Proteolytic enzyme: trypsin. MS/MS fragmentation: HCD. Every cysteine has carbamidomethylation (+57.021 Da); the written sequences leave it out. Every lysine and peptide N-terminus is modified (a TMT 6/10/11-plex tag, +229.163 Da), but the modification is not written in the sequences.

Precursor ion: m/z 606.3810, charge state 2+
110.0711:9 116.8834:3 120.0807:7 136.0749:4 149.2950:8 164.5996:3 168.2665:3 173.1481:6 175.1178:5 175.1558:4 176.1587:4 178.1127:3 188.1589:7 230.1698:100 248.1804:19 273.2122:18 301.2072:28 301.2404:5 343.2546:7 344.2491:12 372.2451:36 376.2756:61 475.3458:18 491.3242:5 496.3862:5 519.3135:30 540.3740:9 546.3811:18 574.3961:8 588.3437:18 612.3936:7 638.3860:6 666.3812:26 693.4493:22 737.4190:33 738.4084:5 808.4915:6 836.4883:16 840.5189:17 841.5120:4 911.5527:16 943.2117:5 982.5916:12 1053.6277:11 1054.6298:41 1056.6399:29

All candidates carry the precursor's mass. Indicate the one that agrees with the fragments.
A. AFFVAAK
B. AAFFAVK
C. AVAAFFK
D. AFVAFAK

B, namely AAFFAVK.

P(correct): 0.99
Peak assignments: [(120.08, "imm. F"), (230.17, "tag ion"), (273.21, "a1"), (301.21, "b1"), (344.25, "a2"), (372.25, "b2"), (376.28, "y1"), (475.35, "y2"), (519.31, "b3"), (546.38, "y3"), (638.39, "a4"), (666.38, "b4"), (693.45, "y4"), (737.42, "b5"), (808.49, "a6"), (836.49, "b6"), (840.52, "y5"), (911.55, "y6")]